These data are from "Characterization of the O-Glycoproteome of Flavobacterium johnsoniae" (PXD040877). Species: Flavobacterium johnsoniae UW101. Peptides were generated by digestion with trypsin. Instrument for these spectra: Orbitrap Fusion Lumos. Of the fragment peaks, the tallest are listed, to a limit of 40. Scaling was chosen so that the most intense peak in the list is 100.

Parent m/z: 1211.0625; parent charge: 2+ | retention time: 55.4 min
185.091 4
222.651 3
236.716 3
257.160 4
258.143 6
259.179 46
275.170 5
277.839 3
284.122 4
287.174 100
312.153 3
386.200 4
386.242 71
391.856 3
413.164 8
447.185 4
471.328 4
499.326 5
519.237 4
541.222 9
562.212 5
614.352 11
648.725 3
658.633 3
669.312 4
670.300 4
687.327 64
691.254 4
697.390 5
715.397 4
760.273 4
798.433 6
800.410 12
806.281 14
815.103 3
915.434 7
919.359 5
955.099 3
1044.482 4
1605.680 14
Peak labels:
275.170 → y2 +QK
519.237 → y4 +DE
687.327 → y6 +PA
800.410 → y7 +L
915.434 → y8 +D
1044.482 → y9 +E
1605.680 → y14
287.174 → b2 +[+26.0157]-IF
386.242 → b3 +V
499.326 → b4 +I
614.352 → b5 +D
715.397 → b6 +T
257.160 → y2-H2O
258.143 → y2-NH3
386.200 → y3-H2O
669.312 → y6-H2O
670.300 → y6-NH3
697.390 → b6-H2O
798.433 → b7-H2O
259.179 → a2
471.328 → a4
284.122 → internal PAD
413.164 → internal PADE
447.185 → internal PFSD
541.222 → internal PADEQ
562.212 → internal PFSDD
691.254 → internal PFSDDE
Best candidate: [+26.0157]-IFVIDTTPFSDDEDLPADEQK
Reliability: fairly high
Other possibilities: none in contention
Error: -6.9 ppm
Protein's organism: Flavobacterium johnsoniae
Measured neutral mass: 2420.110 Da
Order not shown by the fragments: I1-F2, P8-D12, P16-A17, D18-E19, Q20-K21